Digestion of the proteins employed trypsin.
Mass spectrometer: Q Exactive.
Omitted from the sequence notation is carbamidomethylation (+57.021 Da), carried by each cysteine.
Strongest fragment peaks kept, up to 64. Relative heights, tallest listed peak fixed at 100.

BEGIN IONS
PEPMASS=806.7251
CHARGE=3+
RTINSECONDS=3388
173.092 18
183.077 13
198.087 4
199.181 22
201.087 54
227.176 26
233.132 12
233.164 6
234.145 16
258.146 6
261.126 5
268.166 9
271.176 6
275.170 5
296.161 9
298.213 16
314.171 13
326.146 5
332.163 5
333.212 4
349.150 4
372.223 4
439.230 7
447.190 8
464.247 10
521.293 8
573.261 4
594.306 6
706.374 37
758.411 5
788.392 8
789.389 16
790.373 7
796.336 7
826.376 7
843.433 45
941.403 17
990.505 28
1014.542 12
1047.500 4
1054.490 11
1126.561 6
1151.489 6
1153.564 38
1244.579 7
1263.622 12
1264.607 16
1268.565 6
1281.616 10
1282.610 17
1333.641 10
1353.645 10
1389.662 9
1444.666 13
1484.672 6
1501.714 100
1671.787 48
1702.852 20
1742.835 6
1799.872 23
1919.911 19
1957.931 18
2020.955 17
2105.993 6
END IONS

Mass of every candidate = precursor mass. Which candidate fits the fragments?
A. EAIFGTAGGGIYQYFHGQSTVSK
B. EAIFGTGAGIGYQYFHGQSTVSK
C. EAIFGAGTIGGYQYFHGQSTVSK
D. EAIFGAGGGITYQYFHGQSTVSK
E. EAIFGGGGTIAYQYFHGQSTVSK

B = EAIFGTGAGIGYQYFHGQSTVSK.

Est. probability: 0.90
Assigned peaks:
234.145 → y2
333.212 → y3
521.293 → y5
706.374 → y7
843.433 → y8
990.505 → y9
1153.564 → y10
1281.616 → y11
1444.666 → y12
1501.714 → y13
1671.787 → y15
1742.835 → y16
1799.872 → y17
1957.931 → y19
201.087 → b2
314.171 → b3
1263.622 → y11-18
1264.607 → y11-17
1484.672 → y13-17
183.077 → b2-18
296.161 → b3-18
173.092 → a2
349.150 → int(GYQ)